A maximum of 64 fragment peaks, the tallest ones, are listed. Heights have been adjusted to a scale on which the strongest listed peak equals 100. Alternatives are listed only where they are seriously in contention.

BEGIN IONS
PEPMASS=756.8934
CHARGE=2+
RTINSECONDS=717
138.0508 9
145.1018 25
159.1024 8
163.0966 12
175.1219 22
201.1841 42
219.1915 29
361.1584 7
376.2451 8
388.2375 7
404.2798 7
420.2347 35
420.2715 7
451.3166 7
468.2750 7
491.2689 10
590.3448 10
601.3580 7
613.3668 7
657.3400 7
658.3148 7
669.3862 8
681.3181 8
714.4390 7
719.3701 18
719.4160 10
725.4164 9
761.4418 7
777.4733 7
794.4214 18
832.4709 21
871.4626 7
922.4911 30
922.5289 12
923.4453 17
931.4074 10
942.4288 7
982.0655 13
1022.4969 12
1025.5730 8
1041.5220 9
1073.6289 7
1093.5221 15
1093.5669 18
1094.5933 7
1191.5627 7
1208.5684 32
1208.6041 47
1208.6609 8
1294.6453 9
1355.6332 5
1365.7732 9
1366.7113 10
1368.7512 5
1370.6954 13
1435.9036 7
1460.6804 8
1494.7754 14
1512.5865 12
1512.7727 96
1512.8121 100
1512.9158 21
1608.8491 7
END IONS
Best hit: (itraq8)-DAVEIYNTQR (prob. 99%)
Modifications: an iTRAQ 8-plex tag on the N-terminus
Molecular formula: C58[13C]7H105N18[15N]O22
Theoretical neutral mass: 1511.7887 Da
Mass error: -10.9 ppm
Share of listed intensity explained: 16%
Interpreted peaks: [(175.1219, "y1+"), (420.2347, "b1+"), (491.2689, "b2+"), (590.3448, "b3+"), (681.3181, "y5+"), (794.4214, "y6+"), (832.4709, "b5+"), (923.4453, "y7+"), (1093.5669, "y9+")]

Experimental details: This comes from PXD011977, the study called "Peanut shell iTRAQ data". Sample species: Arachis hypogaea. Proteins were subjected to digestion with trypsin. Instrument | TripleTOF 5600.